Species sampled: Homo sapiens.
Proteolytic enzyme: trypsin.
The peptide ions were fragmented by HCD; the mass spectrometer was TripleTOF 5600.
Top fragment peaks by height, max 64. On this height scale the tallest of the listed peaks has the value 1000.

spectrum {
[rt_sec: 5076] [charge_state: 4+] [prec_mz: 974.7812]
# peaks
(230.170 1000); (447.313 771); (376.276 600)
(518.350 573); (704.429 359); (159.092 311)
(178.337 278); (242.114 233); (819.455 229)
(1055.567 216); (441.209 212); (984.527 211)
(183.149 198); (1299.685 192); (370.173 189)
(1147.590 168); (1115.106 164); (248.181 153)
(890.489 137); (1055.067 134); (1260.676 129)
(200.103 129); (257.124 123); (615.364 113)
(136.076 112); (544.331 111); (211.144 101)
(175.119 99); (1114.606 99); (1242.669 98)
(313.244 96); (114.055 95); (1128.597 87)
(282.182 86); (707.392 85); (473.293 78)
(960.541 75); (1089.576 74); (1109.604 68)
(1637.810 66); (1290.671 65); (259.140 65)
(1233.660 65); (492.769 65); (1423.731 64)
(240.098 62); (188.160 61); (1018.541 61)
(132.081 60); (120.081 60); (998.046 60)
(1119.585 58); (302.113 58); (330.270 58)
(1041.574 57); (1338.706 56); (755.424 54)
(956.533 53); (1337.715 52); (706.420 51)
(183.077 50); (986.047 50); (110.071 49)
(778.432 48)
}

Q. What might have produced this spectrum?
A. [Acetyl]-AQQAADK[TMT6plex]YLYVDK[TMT6plex]NFINNPLAQADWAAK[TMT6plex]
How sure: 0.99

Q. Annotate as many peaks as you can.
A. b1+ at 114.055, immonium F at 120.081, immonium Y at 136.076, immonium W at 159.092, internal-PL-CO at 183.149, internal-QA at 200.103, internal-PL at 211.144, whole tag at 230.170, b2+ at 242.114, internal-QQ at 257.124, internal-PLA at 282.182, internal-DW at 302.113, b3+ at 370.173, y1+ at 376.276, b4+ at 441.209, y2+ at 447.313, internal-DK[TMT6plex] at 473.293, b7++ at 492.769, y3+ at 518.350, internal-ADK[TMT6plex] at 544.331, internal-AADK[TMT6plex] at 615.364, y4+ at 704.429, y11++ at 707.392, y5+ at 819.455, y6+ at 890.489, a7+ at 956.533, b7+ at 984.527, b13++ at 998.046, y7+ at 1018.541, b14++ at 1055.067, b14++ M+1 at 1055.567, y8+ at 1089.576, b15-H2O++ at 1119.585, b15++ at 1128.597, b8+ at 1147.590, b17-NH3++ at 1233.660, b9-H2O+ at 1242.669, b9+ at 1260.676, b18-NH3++ at 1290.671, b19-H2O++ at 1338.706, b10+ at 1423.731, b12+ at 1637.810

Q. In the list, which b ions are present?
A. b1, b2, b3, b4, b7, b8, b9, b10, b12, b13, b14 and b15.

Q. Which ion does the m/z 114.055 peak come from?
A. What appears at m/z 114.055 is b1+, namely the first residue (A), charge 1+.

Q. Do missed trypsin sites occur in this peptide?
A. Count: 2. Location: after K7 and K13.

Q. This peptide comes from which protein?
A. Myosin-9 (MYH9, P35579), residues 2 to 29.